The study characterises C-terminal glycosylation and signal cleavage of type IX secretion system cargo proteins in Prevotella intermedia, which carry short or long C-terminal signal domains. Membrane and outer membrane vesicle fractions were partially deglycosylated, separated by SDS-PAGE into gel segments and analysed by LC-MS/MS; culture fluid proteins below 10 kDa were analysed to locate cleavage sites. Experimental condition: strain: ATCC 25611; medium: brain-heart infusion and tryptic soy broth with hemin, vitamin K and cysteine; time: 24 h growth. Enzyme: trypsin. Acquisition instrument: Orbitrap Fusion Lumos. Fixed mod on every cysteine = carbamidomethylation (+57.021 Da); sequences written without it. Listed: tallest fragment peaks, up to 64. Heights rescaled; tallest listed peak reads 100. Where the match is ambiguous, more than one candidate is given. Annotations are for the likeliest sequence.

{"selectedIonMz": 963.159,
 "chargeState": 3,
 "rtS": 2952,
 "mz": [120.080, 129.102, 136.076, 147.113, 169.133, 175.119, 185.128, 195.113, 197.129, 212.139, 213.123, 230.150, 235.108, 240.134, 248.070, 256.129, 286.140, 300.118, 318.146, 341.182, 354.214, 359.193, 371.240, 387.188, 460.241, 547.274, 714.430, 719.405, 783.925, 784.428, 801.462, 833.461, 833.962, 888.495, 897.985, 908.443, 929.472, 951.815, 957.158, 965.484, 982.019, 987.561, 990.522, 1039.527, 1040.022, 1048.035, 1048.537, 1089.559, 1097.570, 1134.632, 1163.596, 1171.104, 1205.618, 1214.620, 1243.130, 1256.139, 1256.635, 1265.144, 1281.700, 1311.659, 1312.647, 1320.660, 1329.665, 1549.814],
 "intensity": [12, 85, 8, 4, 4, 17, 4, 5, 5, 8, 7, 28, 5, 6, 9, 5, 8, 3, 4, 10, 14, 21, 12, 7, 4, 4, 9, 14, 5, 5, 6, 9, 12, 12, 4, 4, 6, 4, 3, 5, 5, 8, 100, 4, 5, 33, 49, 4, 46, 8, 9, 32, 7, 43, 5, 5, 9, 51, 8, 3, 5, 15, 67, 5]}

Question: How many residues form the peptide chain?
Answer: Peptide length = 25 residues.

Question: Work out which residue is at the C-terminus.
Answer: Arginine (R)

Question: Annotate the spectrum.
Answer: 175.119 -> y1, 371.240 -> y3, 714.430 -> y6, 801.462 -> y7, 888.495 -> y8, 987.561 -> y9, 1134.632 -> y10, 1281.700 -> y11, 719.405 -> y12²⁺, 783.925 -> y13²⁺, 833.461 -> y14²⁺, 897.985 -> y15²⁺, 990.522 -> y17²⁺, 1048.035 -> y18²⁺, 1097.570 -> y19²⁺, 1171.104 -> y20²⁺, 1214.620 -> y21²⁺, 1265.144 -> y22²⁺, 1329.665 -> y23²⁺, 929.472 -> y24³⁺, 230.150 -> b2, 359.193 -> b3, 460.241 -> b4, 547.274 -> b5, 908.443 -> b8, 354.214 -> y3-NH3, 1549.814 -> y13-NH3, 1039.527 -> y18-NH3²⁺, 1205.618 -> y21-H2O²⁺, 1256.139 -> y22-H2O²⁺, 1256.635 -> y22-NH3²⁺, 1320.660 -> y23-H2O²⁺, 212.139 -> b2-H2O, 213.123 -> b2-NH3, 341.182 -> b3-H2O, 957.158 -> prec-H2O³⁺, 169.133 -> internal VP-CO, 197.129 -> internal VP, 235.108 -> internal SF, 120.080 -> imm(F), 784.428 -> y13²⁺ iso1, 833.962 -> y14²⁺ iso1, 1040.022 -> y18-NH3²⁺ iso1, 1048.537 -> y18²⁺ iso1

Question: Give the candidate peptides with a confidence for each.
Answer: TKETSFVDGQEVERFFVSSPFVPVR
Certainty: confident, 99%